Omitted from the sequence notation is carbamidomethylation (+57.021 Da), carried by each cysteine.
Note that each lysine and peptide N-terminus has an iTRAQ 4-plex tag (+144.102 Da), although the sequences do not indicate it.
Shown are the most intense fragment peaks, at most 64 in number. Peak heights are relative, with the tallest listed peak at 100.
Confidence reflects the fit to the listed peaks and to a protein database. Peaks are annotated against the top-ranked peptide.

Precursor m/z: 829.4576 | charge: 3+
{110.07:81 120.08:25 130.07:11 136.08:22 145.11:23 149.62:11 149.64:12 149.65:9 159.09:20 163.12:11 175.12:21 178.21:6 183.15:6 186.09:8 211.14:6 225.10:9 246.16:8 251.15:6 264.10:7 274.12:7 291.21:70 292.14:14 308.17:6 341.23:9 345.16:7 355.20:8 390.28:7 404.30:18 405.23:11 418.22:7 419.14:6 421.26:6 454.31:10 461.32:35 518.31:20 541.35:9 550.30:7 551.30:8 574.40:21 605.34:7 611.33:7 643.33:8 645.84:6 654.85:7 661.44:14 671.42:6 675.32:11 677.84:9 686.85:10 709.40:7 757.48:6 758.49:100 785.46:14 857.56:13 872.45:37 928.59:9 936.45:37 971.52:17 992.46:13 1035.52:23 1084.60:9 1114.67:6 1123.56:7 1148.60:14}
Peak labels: {"y1": 291.21, "y2": 404.30, "y3": 461.32, "y4": 574.40, "y5": 661.44, "y6": 758.49, "y7": 857.56, "y8": 928.59, "y9": 1114.67, "b1": 292.14, "b2": 405.23, "b3": 518.31, "b4": 605.34, "b7": 936.45, "b8": 1035.52, "b9": 1148.60, "b10^2": 643.33, "b11^2": 686.85, "b2-CH4SO": 341.23, "b3-CH4SO": 454.31, "b4-CH4SO": 541.35, "b7-CH4SO": 872.45, "b8-CH4SO": 971.52, "b9-CH4SO": 1084.60, "b11-H2O^2": 677.84, "internal-HS": 225.10, "internal-LH": 251.15, "internal-SW": 274.12, "internal-SWA": 345.16, "internal-AVPS": 355.20, "internal-SSED": 419.14, "immonium H": 110.07, "immonium W": 159.09, "intact tag": 145.11}
Best candidate: M[Oxidation]LISSEDVLHSWAVPSLGLK
Confidence in the match: firm
Competing matches: none in contention
Modified residues: oxidation on M1
Formula: C107[13C]6H184N26[15N]2O32S
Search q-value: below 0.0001

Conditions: Sample: Mus musculus. Sample conditions: material: sperm; itraq mix: Cmtm4 knockout and wild type. For digestion, trypsin was used. The instrument in this experiment was Q Exactive.